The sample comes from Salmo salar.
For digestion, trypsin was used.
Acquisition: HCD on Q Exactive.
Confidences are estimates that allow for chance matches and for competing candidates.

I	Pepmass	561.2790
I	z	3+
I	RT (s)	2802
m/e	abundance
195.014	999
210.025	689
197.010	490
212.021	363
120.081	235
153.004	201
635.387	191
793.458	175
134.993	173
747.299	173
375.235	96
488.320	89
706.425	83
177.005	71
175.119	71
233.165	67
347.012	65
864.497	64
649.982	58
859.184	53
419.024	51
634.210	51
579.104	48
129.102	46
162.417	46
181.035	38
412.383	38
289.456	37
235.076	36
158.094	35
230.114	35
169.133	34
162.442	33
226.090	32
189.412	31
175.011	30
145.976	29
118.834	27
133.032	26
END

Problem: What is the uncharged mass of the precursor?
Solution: 1680.815 Da, calculated as (m/z − 1.00728) × 3.

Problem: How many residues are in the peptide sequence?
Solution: The peptide is 15 residues long.

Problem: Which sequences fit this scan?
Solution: C[Carbamidomethyl]TQDELAASAFLTVR 0.99

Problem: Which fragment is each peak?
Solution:
mz,ion
120.081,immonium F
158.094,y1-NH3
175.119,y1
230.114,int(AAS)
375.235,y3
488.320,y4
634.210,b5
635.387,y5
706.425,y6
747.299,b6
793.458,y7
864.497,y8

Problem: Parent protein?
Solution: Macrophage-capping protein (LOC106560322, A0A1S3KJ37), residues 442 to 456; it is shared, with other genes numbering 1.

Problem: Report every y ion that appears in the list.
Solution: y1, y3, y4, y5, y6, y7 and y8.

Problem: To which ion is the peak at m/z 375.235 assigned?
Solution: That's y3 at m/z 375.235, in other words the last 3 residues (TVR), charge 1+.

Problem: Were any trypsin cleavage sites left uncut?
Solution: Missed sites: 0.